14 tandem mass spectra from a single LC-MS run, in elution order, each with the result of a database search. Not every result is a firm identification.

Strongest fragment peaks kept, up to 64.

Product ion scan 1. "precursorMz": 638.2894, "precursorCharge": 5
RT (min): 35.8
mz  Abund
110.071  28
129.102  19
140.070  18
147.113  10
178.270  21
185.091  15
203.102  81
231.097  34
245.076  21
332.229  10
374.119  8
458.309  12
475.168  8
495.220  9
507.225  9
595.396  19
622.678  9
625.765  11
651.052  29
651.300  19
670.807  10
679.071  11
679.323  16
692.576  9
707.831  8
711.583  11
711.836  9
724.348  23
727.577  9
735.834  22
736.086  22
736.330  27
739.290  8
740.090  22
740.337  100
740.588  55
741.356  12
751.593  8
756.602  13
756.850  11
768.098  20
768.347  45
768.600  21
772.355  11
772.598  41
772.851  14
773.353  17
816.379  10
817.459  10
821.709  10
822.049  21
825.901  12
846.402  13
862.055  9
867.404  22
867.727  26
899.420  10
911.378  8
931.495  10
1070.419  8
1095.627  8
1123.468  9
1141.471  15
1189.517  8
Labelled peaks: 147.113 [y1], 332.229 [y2], 817.459 [y6], 931.495 [y7], 724.348 [y12 2+], 821.709 [y21 3+], 867.404 [y22 3+], 231.097 [b2], 475.168 [b4], 1070.419 [b9], 1141.471 [b10], 129.102 [y1-H2O], 203.102 [a2], 374.119 [int. EDE], 495.220 [int. DEIH], 110.071 [immonium H], 822.049 [y21 3+ isotope]
Proposed sequence: TEDEIHEDTAHLM[+15.9949]TTSNNNSNNKNEK[+57.0215]K, probability 35%

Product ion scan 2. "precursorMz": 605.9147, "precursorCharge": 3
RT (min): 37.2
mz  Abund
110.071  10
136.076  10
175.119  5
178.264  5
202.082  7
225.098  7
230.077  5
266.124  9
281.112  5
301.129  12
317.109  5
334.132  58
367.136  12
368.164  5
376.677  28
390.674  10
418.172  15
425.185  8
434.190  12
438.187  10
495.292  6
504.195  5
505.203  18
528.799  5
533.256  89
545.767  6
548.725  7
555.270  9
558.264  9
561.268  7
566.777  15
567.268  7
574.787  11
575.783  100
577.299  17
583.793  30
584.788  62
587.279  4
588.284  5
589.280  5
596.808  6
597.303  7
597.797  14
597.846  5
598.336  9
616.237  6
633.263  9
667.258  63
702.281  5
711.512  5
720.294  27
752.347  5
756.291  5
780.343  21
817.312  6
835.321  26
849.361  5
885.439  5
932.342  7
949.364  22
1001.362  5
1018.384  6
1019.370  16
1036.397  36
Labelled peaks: 281.112 [y2], 418.172 [y3], 505.203 [y4], 633.263 [y5], 720.294 [y6], 835.321 [y7], 949.364 [y8], 1036.397 [y9], 301.129 [b2], 438.187 [b3], 667.258 [b5], 334.132 [b5 2+], 780.343 [b6], 390.674 [b6 2+], 434.190 [b7 2+], 548.725 [b9 2+], 616.237 [y5-NH3], 702.281 [y6-H2O], 817.312 [y7-H2O], 932.342 [y8-NH3], 1018.384 [y9-H2O], 1019.370 [y9-NH3], 849.361 [b7-H2O], 425.185 [b7-H2O 2+], 752.347 [a6], 202.082 [int. SN], 225.098 [int. SH], 230.077 [int. ND], 317.109 [int. SND], 367.136 [int. HND], 504.195 [int. HHND], 110.071 [immonium H], 136.076 [immonium Y]
Proposed sequence: YHHNDISNDSQSHFD, probability 99%
Modifications: none
Error: -1.2 ppm
Species: Saccharomyces cerevisiae
Termini: one end was not made by the enzyme

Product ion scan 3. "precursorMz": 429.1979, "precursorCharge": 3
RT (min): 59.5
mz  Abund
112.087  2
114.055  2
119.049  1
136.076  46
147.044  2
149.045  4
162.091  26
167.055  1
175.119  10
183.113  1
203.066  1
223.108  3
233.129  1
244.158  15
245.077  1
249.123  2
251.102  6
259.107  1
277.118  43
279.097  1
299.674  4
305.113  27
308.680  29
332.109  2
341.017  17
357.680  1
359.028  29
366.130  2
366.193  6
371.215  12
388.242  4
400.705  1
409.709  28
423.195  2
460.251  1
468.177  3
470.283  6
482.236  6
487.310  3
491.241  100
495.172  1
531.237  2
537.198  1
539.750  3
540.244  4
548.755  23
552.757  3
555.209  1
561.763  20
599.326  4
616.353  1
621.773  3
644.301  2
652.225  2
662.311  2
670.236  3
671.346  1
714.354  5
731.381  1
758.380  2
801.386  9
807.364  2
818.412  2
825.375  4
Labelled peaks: 175.119 [y1], 388.242 [y3], 487.310 [y4], 244.158 [y4 2+], 616.353 [y5], 308.680 [y5 2+], 731.381 [y6], 366.193 [y6 2+], 818.412 [y7], 409.709 [y7 2+], 491.241 [y8 2+], 548.755 [y9 2+], 305.113 [b2], 468.177 [b3], 555.209 [b4], 670.236 [b5], 371.215 [y3-NH3], 470.283 [y4-NH3], 599.326 [y5-NH3], 299.674 [y5-H2O 2+], 714.354 [y6-NH3], 357.680 [y6-NH3 2+], 801.386 [y7-NH3], 400.705 [y7-H2O 2+], 482.236 [y8-H2O 2+], 539.750 [y9-H2O 2+], 540.244 [y9-NH3 2+], 537.198 [b4-H2O], 652.225 [b5-H2O], 162.091 [a1], 277.118 [a2], 423.195 [precursor-H2O 3+], 203.066 [int. SD], 223.108 [int. YS-CO], 245.077 [int. DE], 251.102 [int. YS], 279.097 [int. DY], 332.109 [int. SDE], 366.130 [int. DYS], 495.172 [int. YSDE], 112.087 [immonium R-NH3], 136.076 [immonium Y]
Proposed sequence: [+26.0157]-YDYSDEVGRR, probability 85%
Modifications: an acetaldehyde adduct on the N-terminus
Error: -1.2 ppm
Species: Saccharomyces cerevisiae

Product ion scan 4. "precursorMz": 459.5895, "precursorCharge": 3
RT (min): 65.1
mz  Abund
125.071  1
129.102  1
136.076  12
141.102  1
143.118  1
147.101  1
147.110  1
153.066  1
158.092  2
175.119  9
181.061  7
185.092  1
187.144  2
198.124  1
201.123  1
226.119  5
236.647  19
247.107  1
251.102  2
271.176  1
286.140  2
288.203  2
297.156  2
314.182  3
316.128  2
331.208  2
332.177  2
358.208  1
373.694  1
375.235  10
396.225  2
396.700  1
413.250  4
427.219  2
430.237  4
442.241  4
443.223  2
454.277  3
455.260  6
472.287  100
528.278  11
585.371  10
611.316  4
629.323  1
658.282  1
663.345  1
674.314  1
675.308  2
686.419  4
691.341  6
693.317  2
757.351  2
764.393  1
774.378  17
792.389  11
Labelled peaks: 175.119 [y1], 288.203 [y2], 375.235 [y3], 472.287 [y4], 236.647 [y4 2+], 585.371 [y5], 686.419 [y6], 314.182 [b3], 413.250 [b4], 528.278 [b5], 691.341 [b6], 792.389 [b7], 396.700 [b7 2+], 158.092 [y1-NH3], 271.176 [y2-NH3], 358.208 [y3-NH3], 454.277 [y4-H2O], 455.260 [y4-NH3], 226.119 [b2-NH3], 297.156 [b3-NH3], 396.225 [b4-NH3], 198.124 [b4-H2O 2+], 674.314 [b6-NH3], 774.378 [b7-H2O], 663.345 [a6], 764.393 [a7], 185.092 [int. PS], 201.123 [int. SL], 286.140 [int. AVD], 136.076 [immonium Y]
Proposed sequence: GK[+57.0215]AVDYTLPSLR, probability 70%

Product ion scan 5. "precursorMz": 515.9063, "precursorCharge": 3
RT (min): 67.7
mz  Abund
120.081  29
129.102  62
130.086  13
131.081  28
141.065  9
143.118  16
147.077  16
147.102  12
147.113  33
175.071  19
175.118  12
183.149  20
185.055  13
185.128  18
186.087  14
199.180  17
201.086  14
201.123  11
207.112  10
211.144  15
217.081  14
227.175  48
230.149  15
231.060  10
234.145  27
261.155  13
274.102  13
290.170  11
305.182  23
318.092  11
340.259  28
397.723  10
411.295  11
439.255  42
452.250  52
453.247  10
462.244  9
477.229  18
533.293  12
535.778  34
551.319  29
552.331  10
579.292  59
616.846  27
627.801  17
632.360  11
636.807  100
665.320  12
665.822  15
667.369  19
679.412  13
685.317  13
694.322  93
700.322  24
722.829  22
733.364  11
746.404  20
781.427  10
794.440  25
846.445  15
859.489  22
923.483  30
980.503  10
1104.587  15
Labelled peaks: 147.113 [y1], 234.145 [y2], 305.182 [y3], 452.250 [y4], 551.319 [y5], 679.412 [y6], 794.440 [y7], 397.723 [y7 2+], 923.483 [y8], 462.244 [y8 2+], 535.778 [y9 2+], 579.292 [y10 2+], 636.807 [y11 2+], 722.829 [y12 2+], 274.102 [b2], 129.102 [y1-H2O], 130.086 [y1-NH3], 627.801 [y11-H2O 2+], 120.081 [immonium F]
Proposed sequence: TD[+57.0215]DSFEDKVFASK, probability 50%; or TDD[+57.0215]SFEDKVFASK, probability 15%
Localization is not certain.

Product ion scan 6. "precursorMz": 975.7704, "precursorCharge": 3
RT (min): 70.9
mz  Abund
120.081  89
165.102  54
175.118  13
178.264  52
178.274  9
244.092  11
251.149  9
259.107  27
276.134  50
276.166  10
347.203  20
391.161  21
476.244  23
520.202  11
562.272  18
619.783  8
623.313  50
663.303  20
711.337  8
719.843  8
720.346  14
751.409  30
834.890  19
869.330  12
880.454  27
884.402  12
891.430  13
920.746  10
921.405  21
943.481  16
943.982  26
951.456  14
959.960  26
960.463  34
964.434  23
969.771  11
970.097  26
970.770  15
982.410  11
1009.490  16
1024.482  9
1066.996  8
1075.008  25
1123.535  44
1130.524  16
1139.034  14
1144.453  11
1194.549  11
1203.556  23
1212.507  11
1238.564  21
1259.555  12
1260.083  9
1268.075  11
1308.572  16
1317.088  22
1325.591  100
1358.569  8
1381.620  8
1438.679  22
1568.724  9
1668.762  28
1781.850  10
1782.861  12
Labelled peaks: 175.118 [y1], 276.166 [y2], 347.203 [y3], 476.244 [y4], 623.313 [y5], 751.409 [y6], 880.454 [y7], 1009.490 [y8], 1123.535 [y9], 562.272 [y9 2+], 1238.564 [y10], 619.783 [y10 2+], 1325.591 [y11], 663.303 [y11 2+], 1438.679 [y12], 719.843 [y12 2+], 1668.762 [y14], 834.890 [y14 2+], 1781.850 [y15], 891.430 [y15 2+], 959.960 [y16 2+], 1024.482 [y17 2+], 1075.008 [y18 2+], 1139.034 [y19 2+], 1203.556 [y20 2+], 1268.075 [y21 2+], 276.134 [b2], 391.161 [b3], 520.202 [b4], 1144.453 [b9], 165.102 [y3-H2O 2+], 1308.572 [y11-NH3], 1130.524 [y19-NH3 2+], 1194.549 [y20-H2O 2+], 1259.555 [y21-NH3 2+], 259.107 [b2-NH3], 969.771 [precursor-H2O 3+], 970.097 [precursor-NH3 3+], 244.092 [int. QD], 251.149 [int. HL], 120.081 [immonium F], 960.463 [y16 2+ isotope], 1782.861 [y15 isotope]
Proposed sequence: FQDEEQTEHLTELSDNEEKFEATR, probability 75%

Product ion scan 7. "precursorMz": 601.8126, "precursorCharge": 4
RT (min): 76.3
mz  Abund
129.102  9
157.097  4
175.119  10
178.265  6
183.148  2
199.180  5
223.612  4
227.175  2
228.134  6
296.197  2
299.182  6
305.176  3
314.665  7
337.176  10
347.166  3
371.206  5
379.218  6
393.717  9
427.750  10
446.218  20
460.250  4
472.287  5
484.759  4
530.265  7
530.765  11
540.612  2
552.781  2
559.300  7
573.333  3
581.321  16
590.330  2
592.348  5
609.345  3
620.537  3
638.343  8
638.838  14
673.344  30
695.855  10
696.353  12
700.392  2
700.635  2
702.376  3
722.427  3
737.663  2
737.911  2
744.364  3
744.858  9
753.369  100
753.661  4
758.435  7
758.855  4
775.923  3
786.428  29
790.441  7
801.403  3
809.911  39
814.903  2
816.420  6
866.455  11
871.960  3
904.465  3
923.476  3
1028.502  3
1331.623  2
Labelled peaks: 175.119 [y1], 790.441 [y6], 581.321 [y9 2+], 638.838 [y10 2+], 696.353 [y11 2+], 753.369 [y12 2+], 809.911 [y13 2+], 866.455 [y14 2+], 923.476 [y15 2+], 299.182 [b3], 446.218 [b4], 223.612 [b4 2+], 559.300 [b5], 673.344 [b6], 337.176 [b6 2+], 786.428 [b7], 393.717 [b7 2+], 744.364 [y12-H2O 2+], 744.858 [y12-NH3 2+], 801.403 [y13-NH3 2+], 609.345 [b6-CH4SO], 722.427 [b7-CH4SO], 758.435 [a7], 199.180 [int. LI-CO], 227.175 [int. LI], 228.134 [int. LN]
Proposed sequence: RAAM[+15.9949]LNLINDN[+0.9840]NTRPYILER, probability 60%; or RAAM[+15.9949]LNLIN[+0.9840]DNNTRPYILER, probability 35%
Localization is not certain.
Species: Saccharomyces cerevisiae

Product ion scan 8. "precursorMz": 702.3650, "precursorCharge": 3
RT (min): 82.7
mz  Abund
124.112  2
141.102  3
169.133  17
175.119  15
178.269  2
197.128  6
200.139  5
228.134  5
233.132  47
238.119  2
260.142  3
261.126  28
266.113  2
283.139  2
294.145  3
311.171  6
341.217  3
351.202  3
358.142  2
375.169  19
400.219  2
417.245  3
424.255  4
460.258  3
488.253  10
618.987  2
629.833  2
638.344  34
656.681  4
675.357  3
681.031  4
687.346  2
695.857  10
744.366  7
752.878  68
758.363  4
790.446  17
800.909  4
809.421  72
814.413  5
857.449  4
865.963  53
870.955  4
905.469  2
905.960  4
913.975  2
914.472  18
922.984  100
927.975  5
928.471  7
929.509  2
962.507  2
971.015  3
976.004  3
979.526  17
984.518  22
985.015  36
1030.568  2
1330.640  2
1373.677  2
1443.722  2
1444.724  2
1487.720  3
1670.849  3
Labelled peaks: 175.119 [y1], 417.245 [y3], 790.446 [y6], 638.344 [y10 2+], 695.857 [y11 2+], 752.878 [y12 2+], 809.421 [y13 2+], 865.963 [y14 2+], 922.984 [y15 2+], 979.526 [y16 2+], 261.126 [b2], 375.169 [b3], 488.253 [b4], 400.219 [y3-NH3], 1030.568 [y8-NH3], 629.833 [y10-NH3 2+], 1373.677 [y11-NH3], 687.346 [y11-NH3 2+], 1487.720 [y12-NH3], 744.366 [y12-NH3 2+], 800.909 [y13-NH3 2+], 857.449 [y14-NH3 2+], 913.975 [y15-H2O 2+], 914.472 [y15-NH3 2+], 971.015 [y16-NH3 2+], 197.128 [b2-CH4SO], 311.171 [b3-CH4SO], 358.142 [b3-NH3], 424.255 [b4-CH4SO], 233.132 [a2], 460.258 [a4], 681.031 [precursor-CH4SO 3+], 200.139 [int. LN-CO], 228.134 [int. LN], 341.217 [int. LNL]
Proposed sequence: M[+15.9949]LNLINDNNTRPYILER, probability 99%
Modifications: oxidation on M1
Error: -0.2 ppm
Species: Saccharomyces cerevisiae
Termini: one end was not made by the enzyme

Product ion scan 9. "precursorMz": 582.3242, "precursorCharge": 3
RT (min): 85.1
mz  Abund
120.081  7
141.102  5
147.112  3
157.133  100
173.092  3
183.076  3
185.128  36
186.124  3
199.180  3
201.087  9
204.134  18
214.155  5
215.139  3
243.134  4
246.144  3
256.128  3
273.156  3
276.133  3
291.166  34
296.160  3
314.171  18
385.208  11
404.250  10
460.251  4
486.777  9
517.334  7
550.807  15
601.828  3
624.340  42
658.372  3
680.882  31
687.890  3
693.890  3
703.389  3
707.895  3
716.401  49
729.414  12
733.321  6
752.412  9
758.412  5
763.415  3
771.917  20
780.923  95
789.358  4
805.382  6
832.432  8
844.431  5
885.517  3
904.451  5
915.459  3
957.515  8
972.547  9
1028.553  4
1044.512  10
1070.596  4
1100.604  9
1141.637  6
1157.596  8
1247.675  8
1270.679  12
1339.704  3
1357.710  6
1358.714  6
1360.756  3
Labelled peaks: no assignments
Proposed sequence: no reliable match

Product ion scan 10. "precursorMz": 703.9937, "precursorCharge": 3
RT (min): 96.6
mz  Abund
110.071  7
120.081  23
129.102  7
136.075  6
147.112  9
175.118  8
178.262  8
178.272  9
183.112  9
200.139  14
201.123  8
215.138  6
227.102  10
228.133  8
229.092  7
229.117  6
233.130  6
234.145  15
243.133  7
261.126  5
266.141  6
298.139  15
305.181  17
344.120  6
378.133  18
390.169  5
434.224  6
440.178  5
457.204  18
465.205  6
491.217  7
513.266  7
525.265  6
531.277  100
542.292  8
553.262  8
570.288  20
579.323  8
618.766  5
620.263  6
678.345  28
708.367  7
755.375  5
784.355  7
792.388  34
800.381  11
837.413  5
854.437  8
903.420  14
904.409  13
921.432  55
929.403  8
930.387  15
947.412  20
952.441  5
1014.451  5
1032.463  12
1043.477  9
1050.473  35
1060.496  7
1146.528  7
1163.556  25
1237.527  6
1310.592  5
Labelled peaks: 147.112 [y1], 234.145 [y2], 305.181 [y3], 434.224 [y4], 531.277 [y5], 266.141 [y5 2+], 678.345 [y6], 792.388 [y7], 921.432 [y8], 1050.473 [y9], 1163.556 [y10], 1310.592 [y11], 229.117 [b2], 457.204 [b4], 570.288 [b5], 800.381 [b7], 947.412 [b8], 1060.496 [b9], 129.102 [y1-H2O], 513.266 [y5-H2O], 903.420 [y8-H2O], 904.409 [y8-NH3], 1032.463 [y9-H2O], 1146.528 [y10-NH3], 440.178 [b4-NH3], 553.262 [b5-NH3], 929.403 [b8-H2O], 930.387 [b8-NH3], 1043.477 [b9-NH3], 201.123 [a2], 542.292 [a5], 200.139 [int. NI-CO], 215.138 [int. IT], 227.102 [int. PE], 228.133 [int. NI], 229.092 [int. NN], 233.130 [int. M[+15.9949]L-CO], 243.133 [int. LE], 261.126 [int. M[+15.9949]L], 298.139 [int. PEA], 344.120 [int. DNN], 378.133 [int. TEM[+15.9949]], 390.169 [int. EM[+15.9949]L], 491.217 [int. ITEM[+15.9949]], 120.081 [immonium F]
Proposed sequence: LDNNITEM[+15.9949]LEENFPEASK, probability 99%
Modifications: oxidation on M8
Error: +1.0 ppm
Species: Saccharomyces cerevisiae
Termini: one end was not made by the enzyme

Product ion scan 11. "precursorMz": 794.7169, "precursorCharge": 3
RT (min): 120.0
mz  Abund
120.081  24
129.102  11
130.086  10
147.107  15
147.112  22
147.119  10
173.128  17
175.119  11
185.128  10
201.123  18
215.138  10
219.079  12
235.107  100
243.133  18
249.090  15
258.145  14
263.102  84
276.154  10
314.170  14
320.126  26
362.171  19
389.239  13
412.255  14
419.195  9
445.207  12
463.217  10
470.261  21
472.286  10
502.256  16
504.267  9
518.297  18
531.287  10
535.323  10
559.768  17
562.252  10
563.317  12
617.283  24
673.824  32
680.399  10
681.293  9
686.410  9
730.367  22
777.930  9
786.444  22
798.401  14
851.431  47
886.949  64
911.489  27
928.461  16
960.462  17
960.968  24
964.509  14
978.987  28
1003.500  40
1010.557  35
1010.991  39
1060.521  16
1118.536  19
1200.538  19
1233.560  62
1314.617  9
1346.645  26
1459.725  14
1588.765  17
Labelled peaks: 147.112 [y1], 276.154 [y2], 389.239 [y3], 504.267 [y4], 1003.500 [y8], 502.256 [y8 2+], 1118.536 [y9], 559.768 [y9 2+], 1233.560 [y10], 617.283 [y10 2+], 1346.645 [y11], 673.824 [y11 2+], 1459.725 [y12], 730.367 [y12 2+], 1588.765 [y13], 851.431 [y14 2+], 886.949 [y15 2+], 960.462 [y16 2+], 1010.991 [y17 2+], 1060.521 [y18 2+], 263.102 [b2], 362.171 [b3], 463.217 [b4], 681.293 [b6], 129.102 [y1-H2O], 130.086 [y1-NH3], 258.145 [y2-H2O], 928.461 [y16-CH4SO 2+], 978.987 [y17-CH4SO 2+], 445.207 [b4-H2O], 235.107 [a2], 173.128 [int. VT-CO], 185.128 [int. AI], 201.123 [int. VT], 215.138 [int. IE-CO], 219.079 [int. M[+15.9949]A], 243.133 [int. IE], 249.090 [int. TM[+15.9949]], 314.170 [int. AIE], 320.126 [int. TM[+15.9949]A], 419.195 [int. VTM[+15.9949]A], 120.081 [immonium F], 960.968 [y16 2+ isotope]
Proposed sequence: DFVTM[+15.9949]AIEIIN[+0.9840]DIRDDDIEK, probability 99%
Modifications: oxidation on M5 and deamidation on N11
Error: -0.8 ppm
Species: Saccharomyces cerevisiae

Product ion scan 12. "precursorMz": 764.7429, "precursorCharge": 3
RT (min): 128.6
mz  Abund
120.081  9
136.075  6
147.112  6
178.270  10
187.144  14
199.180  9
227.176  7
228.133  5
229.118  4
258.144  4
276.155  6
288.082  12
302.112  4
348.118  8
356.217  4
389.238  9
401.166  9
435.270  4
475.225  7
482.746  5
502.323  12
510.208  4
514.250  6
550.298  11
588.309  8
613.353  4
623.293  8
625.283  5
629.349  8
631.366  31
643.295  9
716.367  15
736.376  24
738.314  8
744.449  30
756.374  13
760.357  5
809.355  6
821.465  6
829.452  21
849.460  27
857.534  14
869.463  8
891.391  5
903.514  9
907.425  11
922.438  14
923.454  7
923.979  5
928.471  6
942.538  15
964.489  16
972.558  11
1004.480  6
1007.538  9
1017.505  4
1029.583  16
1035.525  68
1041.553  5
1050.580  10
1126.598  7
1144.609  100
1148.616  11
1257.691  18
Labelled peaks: 147.112 [y1], 276.155 [y2], 389.238 [y3], 502.323 [y4], 631.366 [y5], 744.449 [y6], 857.534 [y7], 972.558 [y8], 1029.583 [y9], 1144.609 [y10], 1257.691 [y11], 629.349 [y11 2+], 227.176 [b2], 435.270 [b4], 550.298 [b5], 736.376 [b6], 849.460 [b7], 964.489 [b8], 482.746 [b8 2+], 1035.525 [b9], 1148.616 [b10], 258.144 [y2-H2O], 613.353 [y5-H2O], 1126.598 [y10-H2O], 1017.505 [b9-H2O], 199.180 [a2], 821.465 [a7], 229.118 [int. LN[+0.9840]], 288.082 [int. DGD], 302.112 [int. DW], 356.217 [int. LIE], 401.166 [int. LDGD], 510.208 [int. AHDW]
Proposed sequence: LIAHDWLN[+0.9840]ALDGDLIELLEK, probability 99%
Modifications: deamidation on N8
Error: +0.9 ppm
Species: Saccharomyces cerevisiae

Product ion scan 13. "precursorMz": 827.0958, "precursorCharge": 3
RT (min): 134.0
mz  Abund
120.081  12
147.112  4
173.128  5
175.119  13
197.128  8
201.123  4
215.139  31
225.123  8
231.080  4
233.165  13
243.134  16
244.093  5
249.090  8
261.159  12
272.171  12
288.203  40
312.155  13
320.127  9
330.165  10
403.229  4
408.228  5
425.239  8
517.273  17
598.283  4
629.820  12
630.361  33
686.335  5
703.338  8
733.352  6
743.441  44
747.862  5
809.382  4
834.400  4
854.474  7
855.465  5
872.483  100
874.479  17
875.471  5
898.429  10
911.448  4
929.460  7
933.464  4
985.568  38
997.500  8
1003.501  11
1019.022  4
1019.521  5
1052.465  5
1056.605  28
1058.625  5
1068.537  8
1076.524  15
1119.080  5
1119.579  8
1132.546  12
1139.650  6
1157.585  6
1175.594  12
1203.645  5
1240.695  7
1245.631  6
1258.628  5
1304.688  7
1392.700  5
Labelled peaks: 175.119 [y1], 288.203 [y2], 403.229 [y3], 517.273 [y4], 630.361 [y5], 743.441 [y6], 872.483 [y7], 985.568 [y8], 1056.605 [y9], 1203.645 [y10], 1304.688 [y11], 1019.022 [y17 2+], 1119.080 [y19 2+], 243.134 [b2], 330.165 [b3], 686.335 [b6], 929.460 [b8], 1076.524 [b9], 1175.594 [b10], 747.862 [b13 2+], 854.474 [y7-H2O], 855.465 [y7-NH3], 1240.695 [y11-CH4SO], 225.123 [b2-H2O], 312.155 [b3-H2O], 425.239 [b4-H2O], 911.448 [b8-H2O], 1157.585 [b10-H2O], 1258.628 [b11-H2O], 629.820 [b11-H2O 2+], 703.338 [b12-H2O 2+], 215.139 [a2], 173.128 [int. LS-CO], 201.123 [int. LS], 231.080 [int. TM[+15.9949]-H2O], 244.093 [int. NE], 249.090 [int. TM[+15.9949]], 320.127 [int. TM[+15.9949]A], 120.081 [immonium F], 1019.521 [y17 2+ isotope], 1119.579 [y19 2+ isotope]
Proposed sequence: [+42.0106]-SLSINEKDFVTM[+15.9949]AIEIINDIR, probability 85%
Modifications: acetylation on the N-terminus and oxidation on M12
Error: -0.8 ppm
Species: Saccharomyces cerevisiae

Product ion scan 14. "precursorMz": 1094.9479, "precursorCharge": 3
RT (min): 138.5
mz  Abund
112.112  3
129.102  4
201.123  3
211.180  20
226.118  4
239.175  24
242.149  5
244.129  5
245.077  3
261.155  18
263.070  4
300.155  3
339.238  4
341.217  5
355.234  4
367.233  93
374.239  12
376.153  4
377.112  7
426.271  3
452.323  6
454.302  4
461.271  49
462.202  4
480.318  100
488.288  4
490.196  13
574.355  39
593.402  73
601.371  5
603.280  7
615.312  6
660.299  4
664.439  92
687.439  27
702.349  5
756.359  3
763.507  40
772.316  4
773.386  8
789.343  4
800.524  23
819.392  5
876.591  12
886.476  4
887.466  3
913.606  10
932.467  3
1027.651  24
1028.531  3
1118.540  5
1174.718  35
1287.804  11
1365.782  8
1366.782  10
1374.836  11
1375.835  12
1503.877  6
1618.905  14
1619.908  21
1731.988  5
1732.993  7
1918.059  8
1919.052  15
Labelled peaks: 261.155 [y2], 374.239 [y3], 461.271 [y4], 574.355 [y5], 687.439 [y6], 800.524 [y7], 913.606 [y8], 1027.651 [y9], 1174.718 [y10], 1287.804 [y11], 1374.836 [y12], 1503.877 [y13], 1618.905 [y14], 1731.988 [y15], 1918.059 [y17], 239.175 [b2], 367.233 [b3], 480.318 [b4], 593.402 [b5], 664.439 [b6], 763.507 [b7], 876.591 [b8], 1365.782 [b12], 129.102 [y1-H2O], 244.129 [y2-NH3], 211.180 [a2], 339.238 [a3], 452.323 [a4], 201.123 [int. SL], 242.149 [int. LQ], 245.077 [int. DE], 263.070 [int. M[+15.9949]D], 300.155 [int. IGE], 341.217 [int. NLL], 355.234 [int. LQL], 376.153 [int. IM[+15.9949]D], 377.112 [int. M[+15.9949]DN], 426.271 [int. QLLA], 454.302 [int. NLLI], 488.288 [int. LFNL], 490.196 [int. IM[+15.9949]DN], 1366.782 [b12 isotope], 1375.835 [y12 isotope], 1619.908 [y14 isotope], 1732.993 [y15 isotope], 1919.052 [y17 isotope]
Proposed sequence: [+26.0157]-VLQLLAVIM[+15.9949]DNIGEIDESLFNLLILSLNK, probability 90%
Modifications: an acetaldehyde adduct on the N-terminus and oxidation on M9
Error: +0.7 ppm
Species: Saccharomyces cerevisiae

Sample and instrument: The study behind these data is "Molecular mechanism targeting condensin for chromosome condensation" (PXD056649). Organism: Saccharomyces cerevisiae. Crosslinking mass spectrometry of recombinant budding yeast proteins to map how the shugoshin Sgo1 binds the condensin subunit Ycg1. Full-length Sgo1 with the condensin holo-complex, and an Sgo1 fragment (350-590) with a Ycg1-Brn1 subcomplex, were crosslinked with BS3 or EDC and the crosslinked bands were digested and analysed. Experimental condition: material: recombinant Sgo1 (350-590) with Ycg1 (6-932, delta 499-555)-Brn1 (384-529); treatment: BS3 crosslinking; extract: gel band, trypsin digest. Peptides were generated by digestion with trypsin. The experiment used Orbitrap Fusion Lumos as its mass spectrometer.